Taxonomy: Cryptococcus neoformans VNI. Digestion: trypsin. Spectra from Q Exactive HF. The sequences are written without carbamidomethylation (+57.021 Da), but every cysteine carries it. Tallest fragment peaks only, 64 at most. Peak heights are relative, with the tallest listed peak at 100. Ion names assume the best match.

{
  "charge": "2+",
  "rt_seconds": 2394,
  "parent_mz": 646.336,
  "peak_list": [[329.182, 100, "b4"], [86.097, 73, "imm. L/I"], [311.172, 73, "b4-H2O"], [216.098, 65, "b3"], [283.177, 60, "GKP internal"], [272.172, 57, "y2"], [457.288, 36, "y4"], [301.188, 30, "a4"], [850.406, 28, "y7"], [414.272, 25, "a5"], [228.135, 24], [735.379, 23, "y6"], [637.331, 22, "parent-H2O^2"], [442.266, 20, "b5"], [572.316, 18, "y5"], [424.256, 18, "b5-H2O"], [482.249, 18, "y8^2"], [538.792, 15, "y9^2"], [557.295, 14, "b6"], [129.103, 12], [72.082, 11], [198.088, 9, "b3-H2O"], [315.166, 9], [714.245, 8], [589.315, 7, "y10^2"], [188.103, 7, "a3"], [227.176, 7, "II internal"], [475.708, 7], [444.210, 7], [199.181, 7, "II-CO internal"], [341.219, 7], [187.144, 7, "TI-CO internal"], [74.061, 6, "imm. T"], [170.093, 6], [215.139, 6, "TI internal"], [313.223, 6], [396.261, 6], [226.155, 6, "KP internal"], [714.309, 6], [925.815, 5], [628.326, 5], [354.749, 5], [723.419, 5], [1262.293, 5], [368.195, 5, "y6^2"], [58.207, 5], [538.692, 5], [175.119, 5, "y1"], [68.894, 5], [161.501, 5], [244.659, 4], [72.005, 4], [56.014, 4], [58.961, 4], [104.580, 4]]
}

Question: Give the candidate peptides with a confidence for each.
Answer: GGTIIDYDGKPR
ID confidence: confident

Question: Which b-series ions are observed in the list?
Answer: b3, b4, b5 and b6.

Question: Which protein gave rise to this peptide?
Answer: UTP--glucose-1-phosphate uridylyltransferase (CNAG_02748, J9VMZ2), residues 287 to 298.

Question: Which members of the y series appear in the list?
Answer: y1, y2, y4, y5, y6, y7, y8, y9 and y10.

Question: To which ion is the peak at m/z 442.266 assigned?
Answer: The signal at m/z 442.266 corresponds to b5, namely the first 5 residues (GGTII), charge 1+.